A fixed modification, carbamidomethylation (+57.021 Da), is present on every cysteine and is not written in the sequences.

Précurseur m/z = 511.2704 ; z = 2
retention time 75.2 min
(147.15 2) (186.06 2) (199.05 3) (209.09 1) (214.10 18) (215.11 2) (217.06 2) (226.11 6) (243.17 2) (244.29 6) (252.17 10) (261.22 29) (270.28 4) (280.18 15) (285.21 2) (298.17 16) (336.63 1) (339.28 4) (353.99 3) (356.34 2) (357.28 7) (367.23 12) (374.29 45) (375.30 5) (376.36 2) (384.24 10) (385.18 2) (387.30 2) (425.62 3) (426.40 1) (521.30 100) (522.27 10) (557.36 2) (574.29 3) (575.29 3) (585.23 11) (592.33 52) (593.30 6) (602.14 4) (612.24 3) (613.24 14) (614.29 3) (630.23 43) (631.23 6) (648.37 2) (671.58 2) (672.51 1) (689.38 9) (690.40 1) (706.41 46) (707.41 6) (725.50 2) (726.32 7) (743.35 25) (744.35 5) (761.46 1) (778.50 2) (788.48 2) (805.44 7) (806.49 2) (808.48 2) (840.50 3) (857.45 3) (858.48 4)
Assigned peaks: 521.30 y4+; 592.33 y5+; 706.41 y6+; 374.29 y3+; 630.23 b6-H2O+; 261.22 y2+; 743.35 b7-H2O+; 298.17 b3-H2O+; 522.27 y4+ iso1; 689.38 y6-NH3+; 805.44 y7+; 357.28 y3-NH3+; 707.41 y6+ iso1; 593.30 y5+ iso1; 375.30 y3+ iso1; 858.48 b8-NH3+; 575.29 y5-NH3+; 857.45 b8-H2O+; 574.29 y5-H2O+; 199.05 b2-H2O+; 243.17 y2-H2O+; 806.49 y7+ iso1; 648.37 b6+; 147.15 y1+; 217.06 b2+; 690.40 y6-NH3+ iso1
Ranking:
1. ESVNAFLNK (confident, 99%)
Modifications: none
Precursor error: +2.2 ppm
Share of listed intensity explained: 71%
Backbone bonds with an ion: 7 of 8
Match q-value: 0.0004
From protein: Acetylornithine aminotransferase (B9G79_17650, A0A1Z3NCR8)
Measured neutral mass: 1020.526 Da

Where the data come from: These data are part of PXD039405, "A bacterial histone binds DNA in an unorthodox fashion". The sample: organism: Bdellovibrio bacteriovorus; material: cells; extract: sucrose gradient top fraction (soluble cytosolic proteins); method: LTQ Orbitrap Velos, CID, 120 min stepped gradient. The proteins were cleaved with trypsin. Dissociation method: CID. MS2 resolution: low (0.5 m/z tolerance).